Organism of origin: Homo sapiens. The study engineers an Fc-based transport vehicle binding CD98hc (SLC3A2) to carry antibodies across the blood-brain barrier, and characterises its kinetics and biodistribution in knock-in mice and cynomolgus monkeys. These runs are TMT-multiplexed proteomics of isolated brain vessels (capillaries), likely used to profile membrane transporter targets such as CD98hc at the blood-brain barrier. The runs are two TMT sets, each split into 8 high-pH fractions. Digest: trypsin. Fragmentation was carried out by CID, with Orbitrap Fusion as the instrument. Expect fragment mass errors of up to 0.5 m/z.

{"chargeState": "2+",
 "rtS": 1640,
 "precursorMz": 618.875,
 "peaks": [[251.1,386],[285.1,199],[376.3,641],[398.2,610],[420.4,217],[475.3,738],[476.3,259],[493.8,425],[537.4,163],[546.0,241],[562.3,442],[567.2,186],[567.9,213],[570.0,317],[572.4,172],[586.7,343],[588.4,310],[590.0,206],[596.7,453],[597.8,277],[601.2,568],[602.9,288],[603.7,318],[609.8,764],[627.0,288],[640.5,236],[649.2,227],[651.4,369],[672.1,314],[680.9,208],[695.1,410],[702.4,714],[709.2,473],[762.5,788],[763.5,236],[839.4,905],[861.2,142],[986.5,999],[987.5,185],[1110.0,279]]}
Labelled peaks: b2 251.1 | y1 376.3 | b3 398.2 | y5^2 420.4 | y2 475.3 | y2+i 476.3 | y6^2 493.8 | y7^2 562.3 | y3 588.4 | p-18^2 609.8 | b5 649.2 | y4 702.4 | y5 839.4 | y6 986.5 | y6+i 987.5
Peptide: LHFHNLVK[TMT6plex] - 99%
Mods: a TMT 6/10/11-plex tag on K8
Theoretical neutral mass: 1235.7342 Da
Bond coverage: 7 of 7